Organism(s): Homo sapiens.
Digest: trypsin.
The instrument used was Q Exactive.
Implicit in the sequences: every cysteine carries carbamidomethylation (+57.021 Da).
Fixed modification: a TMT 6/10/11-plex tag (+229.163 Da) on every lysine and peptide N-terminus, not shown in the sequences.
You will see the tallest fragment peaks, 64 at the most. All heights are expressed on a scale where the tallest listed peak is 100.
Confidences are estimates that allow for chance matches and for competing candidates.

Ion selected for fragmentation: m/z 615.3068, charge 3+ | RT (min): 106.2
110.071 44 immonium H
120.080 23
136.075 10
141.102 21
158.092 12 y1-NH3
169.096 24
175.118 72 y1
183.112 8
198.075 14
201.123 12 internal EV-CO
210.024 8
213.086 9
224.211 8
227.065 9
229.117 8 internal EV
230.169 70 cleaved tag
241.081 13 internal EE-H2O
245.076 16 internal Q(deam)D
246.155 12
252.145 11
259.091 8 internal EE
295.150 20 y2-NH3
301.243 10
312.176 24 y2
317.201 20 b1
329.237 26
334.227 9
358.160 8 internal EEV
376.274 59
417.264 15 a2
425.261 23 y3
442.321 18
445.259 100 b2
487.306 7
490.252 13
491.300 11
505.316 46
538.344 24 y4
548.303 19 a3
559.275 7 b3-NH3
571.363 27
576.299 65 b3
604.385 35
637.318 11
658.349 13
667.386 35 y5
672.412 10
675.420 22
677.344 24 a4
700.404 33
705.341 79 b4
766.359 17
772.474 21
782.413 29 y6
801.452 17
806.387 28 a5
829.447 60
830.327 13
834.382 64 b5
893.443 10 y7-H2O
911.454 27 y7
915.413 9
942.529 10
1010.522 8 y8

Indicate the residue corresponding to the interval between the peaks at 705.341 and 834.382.
Observed 129.041, residue mass 129.043, matched to glutamate (E).

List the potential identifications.
  SQMEEVQ(deam)DELIHR, 99%

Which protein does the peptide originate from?
Epidermal growth factor receptor kinase substrate 8 (EPS8, Q12929), residues 685 to 697.

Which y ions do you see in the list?
y1, y2, y3, y4, y5, y6, y7 and y8.